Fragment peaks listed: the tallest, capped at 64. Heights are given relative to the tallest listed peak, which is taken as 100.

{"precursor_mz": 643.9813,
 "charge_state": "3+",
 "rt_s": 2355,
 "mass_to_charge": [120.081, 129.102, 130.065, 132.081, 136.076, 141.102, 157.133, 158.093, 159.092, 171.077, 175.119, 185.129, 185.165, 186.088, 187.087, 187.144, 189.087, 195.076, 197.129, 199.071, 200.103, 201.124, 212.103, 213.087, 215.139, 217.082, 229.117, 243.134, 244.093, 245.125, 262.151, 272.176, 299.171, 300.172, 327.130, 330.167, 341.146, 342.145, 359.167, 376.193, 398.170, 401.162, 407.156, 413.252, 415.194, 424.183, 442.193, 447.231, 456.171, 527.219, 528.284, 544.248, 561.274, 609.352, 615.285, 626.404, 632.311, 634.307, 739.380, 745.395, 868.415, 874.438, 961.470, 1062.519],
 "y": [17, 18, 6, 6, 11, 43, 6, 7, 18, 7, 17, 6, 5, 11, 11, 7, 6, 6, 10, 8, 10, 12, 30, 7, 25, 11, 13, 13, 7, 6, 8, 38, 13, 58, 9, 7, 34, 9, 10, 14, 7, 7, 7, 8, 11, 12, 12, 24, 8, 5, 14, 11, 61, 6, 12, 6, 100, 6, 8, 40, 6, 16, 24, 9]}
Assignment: IWLDPNETSEIANANSR - confident, 99%
Modified residues: none
Formula: C82H128N24O30
Precursor error: -0.4 ppm
Share of listed intensity explained: 77%
Cleavages seen: 14 of 16
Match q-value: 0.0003
Measured neutral mass: 1928.922 Da
Ions assigned: int. IA-CO 157.133 | y1-NH3 158.093 | imm. W 159.092 | int. TS-H2O 171.077 | y1 175.119 | int. IA 185.129 | int. AN 186.088 | int. TS 189.087 | int. SE-H2O 199.071 | int. LD-CO 201.124 | int. PN 212.103 | int. DP 213.087 | int. EI-CO 215.139 | int. SE 217.082 | int. LD 229.117 | int. EI 243.134 | int. NE 244.093 | y2-NH3 245.125 | y2 262.151 | a2 272.176 | int. IAN 299.171 | b2 300.172 | int. DPN 327.130 | int. SEI 330.167 | int. PNE 341.146 | y3-NH3 359.167 | y3 376.193 | b3 413.252 | int. PNET 442.193 | y4 447.231 | int. DPNE 456.171 | b4 528.284 | y5-NH3 544.248 | y5 561.274 | y6-NH3 615.285 | y6 632.311 | b6 739.380 | y7 745.395 | b7 868.415 | y8 874.438 | y9 961.470 | y10 1062.519

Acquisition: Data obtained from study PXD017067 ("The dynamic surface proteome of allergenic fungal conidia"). Recorded for this sample: organism: Alternaria alternata; material: resting conidia. The digestion used trypsin. Recorded on Q Exactive.